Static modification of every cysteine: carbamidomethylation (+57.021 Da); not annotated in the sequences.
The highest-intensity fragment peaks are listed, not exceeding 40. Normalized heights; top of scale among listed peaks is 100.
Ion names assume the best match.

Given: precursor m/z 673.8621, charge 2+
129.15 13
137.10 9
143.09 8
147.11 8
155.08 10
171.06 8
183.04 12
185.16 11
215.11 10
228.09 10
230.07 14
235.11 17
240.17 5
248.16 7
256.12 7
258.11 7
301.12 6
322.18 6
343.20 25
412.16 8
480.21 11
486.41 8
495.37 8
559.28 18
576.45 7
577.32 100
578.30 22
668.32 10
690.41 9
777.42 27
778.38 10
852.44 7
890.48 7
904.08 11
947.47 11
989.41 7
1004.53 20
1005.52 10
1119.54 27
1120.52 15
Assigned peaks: 129.15 b2, 137.10 y1-H2O, 155.08 y1, 228.09 b3, 256.12 y2, 343.20 y3 or b4, 480.21 y4, 559.28 y5-H2O, 577.32 y5, 578.30 y5 iso1, 690.41 y6, 777.42 y7, 778.38 y7 iso1, 890.48 y8, 947.47 y9, 1004.53 y10 or b11, 1119.54 y11, 1120.52 y11 iso1
Best candidate: GAVDGGLSIPHSTK[Label:13C(6)15N(2)] (near certain)
Formula: C51[13C]6H95N15[15N]2O20 | Calculated monoisotopic mass: 1345.7081 Da | Mass error: +1.1 ppm | Explained intensity: 64% | Bonds covered: 10 of 13 | Source protein: Large ribosomal subunit protein uL18 (RPL5, P46777) | Protein positions: 165-178 | Neutral mass: 1345.710 Da | Order taken from the database: G1-A2, D4-G5, H11-S12

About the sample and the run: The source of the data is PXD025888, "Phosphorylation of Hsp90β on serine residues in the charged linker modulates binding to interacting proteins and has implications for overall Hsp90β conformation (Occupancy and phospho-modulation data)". The sample analysed here came from Homo sapiens. Instrument: Orbitrap Fusion. MS2 resolution: low (0.5 m/z tolerance).